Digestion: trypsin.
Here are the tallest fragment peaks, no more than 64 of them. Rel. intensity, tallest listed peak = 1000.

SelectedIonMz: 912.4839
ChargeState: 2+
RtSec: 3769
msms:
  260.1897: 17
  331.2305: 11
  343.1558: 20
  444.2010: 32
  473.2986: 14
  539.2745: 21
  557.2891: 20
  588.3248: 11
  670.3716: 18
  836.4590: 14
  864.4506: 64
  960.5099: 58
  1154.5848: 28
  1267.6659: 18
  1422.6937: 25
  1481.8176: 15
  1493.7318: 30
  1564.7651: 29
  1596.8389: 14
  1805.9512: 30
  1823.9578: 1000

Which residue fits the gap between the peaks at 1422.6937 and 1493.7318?
The difference is 71.0381, which corresponds to alanine (A), residue mass 71.0371.

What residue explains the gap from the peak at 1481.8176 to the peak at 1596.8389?
The spacing of 115.0213 matches aspartate (D), whose residue mass is 115.0269.

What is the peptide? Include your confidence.
NLDTLLH(cam)PQFDAAALK [0.90]

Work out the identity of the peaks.
260.1897  y(2)
331.2305  y(3)
343.1558  b(3)
444.2010  b(4)
473.2986  y(5)
539.2745  b(5)-H2O
557.2891  b(5)
588.3248  y(6)
670.3716  b(6)
836.4590  a(7)
864.4506  b(7)
960.5099  y(9)
1154.5848  y(10)
1267.6659  y(11)
1422.6937  b(12)
1481.8176  y(13)
1493.7318  b(13)
1564.7651  b(14)
1596.8389  y(14)
1823.9578  parent

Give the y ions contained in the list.
y2, y3, y5, y6, y9, y10, y11, y13 and y14.

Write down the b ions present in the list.
b3, b4, b5, b6, b7, b12, b13 and b14.

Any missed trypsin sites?
No missed cleavages.

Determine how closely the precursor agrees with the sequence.
Calculated m/z 912.4862 implies an error of -2.5 ppm.